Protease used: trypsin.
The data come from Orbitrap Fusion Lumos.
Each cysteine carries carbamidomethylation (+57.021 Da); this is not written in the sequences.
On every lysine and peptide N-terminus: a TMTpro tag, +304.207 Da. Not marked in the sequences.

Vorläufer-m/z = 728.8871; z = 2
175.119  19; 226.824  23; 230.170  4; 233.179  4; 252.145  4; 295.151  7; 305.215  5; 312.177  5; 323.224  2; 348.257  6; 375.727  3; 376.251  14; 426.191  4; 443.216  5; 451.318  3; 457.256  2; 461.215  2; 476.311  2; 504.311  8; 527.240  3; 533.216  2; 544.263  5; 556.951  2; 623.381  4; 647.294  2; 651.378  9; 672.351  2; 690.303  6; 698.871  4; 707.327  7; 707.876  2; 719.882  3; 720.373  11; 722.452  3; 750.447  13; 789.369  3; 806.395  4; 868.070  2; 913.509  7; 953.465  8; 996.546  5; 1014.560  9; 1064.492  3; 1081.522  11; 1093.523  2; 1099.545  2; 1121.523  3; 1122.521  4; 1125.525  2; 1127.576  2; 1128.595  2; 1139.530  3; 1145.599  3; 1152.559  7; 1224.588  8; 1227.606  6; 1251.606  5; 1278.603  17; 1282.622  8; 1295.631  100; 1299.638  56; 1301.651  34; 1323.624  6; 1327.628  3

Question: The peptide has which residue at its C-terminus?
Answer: Arginine (R)

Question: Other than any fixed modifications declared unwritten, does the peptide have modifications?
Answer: No, there is none to report.

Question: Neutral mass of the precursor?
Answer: 1455.760 Da, i.e. (m/z − 1.00728) × 2.

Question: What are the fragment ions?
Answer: 175.119 y1 +R; 312.177 y2 +H; 443.216 y3 +M; 544.263 y4 +T; 707.327 y5 +Y; 806.395 y6 +V; 953.465 y7 +F; 1081.522 y8 +Q; 376.251 b1 +A; 504.311 b2 +Q; 651.378 b3 +F; 750.447 b4 +V; 913.509 b5 +Y; 1014.560 b6 +T; 1145.599 b7 +M; 295.151 y2-NH3; 426.191 y3-NH3; 527.240 y4-NH3; 690.303 y5-NH3; 789.369 y6-NH3; 1064.492 y8-NH3; 996.546 b6-H2O; 1127.576 b7-H2O; 348.257 a1; 476.311 a2; 623.381 a3; 722.452 a4; 719.882 p-H2O++; 720.373 p-NH3++; 533.216 internal-YTMH; 305.215 intact tag

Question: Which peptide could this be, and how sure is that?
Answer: AQFVYTMHR
Assignment confidence: very strong, 99%

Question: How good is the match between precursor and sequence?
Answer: Theory gives m/z 728.8881; the error is then -1.4 ppm.

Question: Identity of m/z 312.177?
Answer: The peak at m/z 312.177 is y2: the last 2 residues (HR), charge 1+.

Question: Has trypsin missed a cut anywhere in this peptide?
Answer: None.

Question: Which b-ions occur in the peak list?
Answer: b1, b2, b3, b4, b5, b6 and b7.